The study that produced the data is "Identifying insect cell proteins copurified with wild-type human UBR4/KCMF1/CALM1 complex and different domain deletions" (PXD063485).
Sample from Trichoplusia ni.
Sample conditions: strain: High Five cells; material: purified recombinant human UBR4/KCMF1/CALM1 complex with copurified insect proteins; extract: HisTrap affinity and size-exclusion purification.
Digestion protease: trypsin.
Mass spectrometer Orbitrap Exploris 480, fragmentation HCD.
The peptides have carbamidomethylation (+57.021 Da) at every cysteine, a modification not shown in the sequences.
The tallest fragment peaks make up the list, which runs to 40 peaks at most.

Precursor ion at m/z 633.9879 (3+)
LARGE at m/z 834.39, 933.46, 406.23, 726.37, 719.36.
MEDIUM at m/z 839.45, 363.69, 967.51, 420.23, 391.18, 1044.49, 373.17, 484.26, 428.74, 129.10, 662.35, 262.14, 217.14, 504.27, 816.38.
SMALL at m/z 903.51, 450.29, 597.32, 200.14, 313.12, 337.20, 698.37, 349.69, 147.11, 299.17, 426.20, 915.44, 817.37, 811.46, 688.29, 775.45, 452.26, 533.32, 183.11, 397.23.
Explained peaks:
y1-H2O: 129.10
y1: 147.11
b2-NH3: 183.11
b2: 200.14
y2: 262.14
b5++: 299.17
b3: 337.20
b6++: 363.69
y3-H2O: 373.17
y3: 391.18
b7++: 420.23
b4: 450.29
b8++: 484.26
y4: 504.27
b5-CH4SO: 533.32
b5: 597.32
a6: 698.37
y7: 719.36
b6: 726.37
b7-CH4SO: 775.45
a7: 811.46
y8-H2O: 816.38
y8: 834.39
b7: 839.45
b8-CH4SO: 903.51
y9-H2O: 915.44
y9: 933.46
b8: 967.51
y10-NH3: 1044.49
ID: KAHIM(+15.99)EIQVN(+0.98)GGTIEDK
Est. probability: 0.99
Chemical formula: C80H134N22O29S
Calculated mass: 1898.9408 Da
Precursor error: +0.6 ppm
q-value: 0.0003
Protein: 60S ribosomal protein L3 (LOC113506956, A0A7E5WYP5)
Residues: 177-193
Stretches of unproven order: K1-A2, G11-T13